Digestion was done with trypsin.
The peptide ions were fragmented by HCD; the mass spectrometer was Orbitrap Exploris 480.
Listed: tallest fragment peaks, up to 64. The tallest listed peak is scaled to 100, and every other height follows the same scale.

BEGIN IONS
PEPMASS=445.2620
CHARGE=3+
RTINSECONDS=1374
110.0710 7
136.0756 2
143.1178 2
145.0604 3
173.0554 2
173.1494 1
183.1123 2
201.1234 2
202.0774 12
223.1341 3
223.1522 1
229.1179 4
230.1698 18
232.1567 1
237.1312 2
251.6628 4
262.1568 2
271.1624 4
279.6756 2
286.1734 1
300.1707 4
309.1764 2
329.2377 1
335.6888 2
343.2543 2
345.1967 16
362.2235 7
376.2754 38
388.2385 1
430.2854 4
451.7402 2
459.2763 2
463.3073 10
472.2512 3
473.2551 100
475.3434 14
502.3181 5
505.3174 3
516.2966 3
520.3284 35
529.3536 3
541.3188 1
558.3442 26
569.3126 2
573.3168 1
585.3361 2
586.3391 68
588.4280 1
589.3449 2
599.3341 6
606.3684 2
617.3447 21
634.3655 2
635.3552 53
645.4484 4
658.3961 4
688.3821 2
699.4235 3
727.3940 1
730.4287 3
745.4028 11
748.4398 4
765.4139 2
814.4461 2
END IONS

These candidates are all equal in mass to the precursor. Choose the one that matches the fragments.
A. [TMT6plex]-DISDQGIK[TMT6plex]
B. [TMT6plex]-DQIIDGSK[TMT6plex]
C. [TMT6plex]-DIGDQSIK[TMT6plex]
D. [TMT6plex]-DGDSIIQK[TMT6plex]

B = [TMT6plex]-DQIIDGSK[TMT6plex].

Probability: 99%
Annotation: int(GS) (145.06), int(DG) (173.06), int(ID-CO) (201.12), y2-H2O++ (223.15), int(ID) (229.12), tag ion (230.17), y2++ (232.16), y3-H2O++ (251.66), y4-H2O++ (309.18), b1 (345.20), y1 (376.28), y2 (463.31), b2 (473.26), y3-H2O (502.32), y3 (520.33), a3 (558.34), b3-NH3 (569.31), b3 (586.34), y4-H2O (617.34), y4 (635.36), b4 (699.42), y5-H2O (730.43), y5 (748.44), b5 (814.45)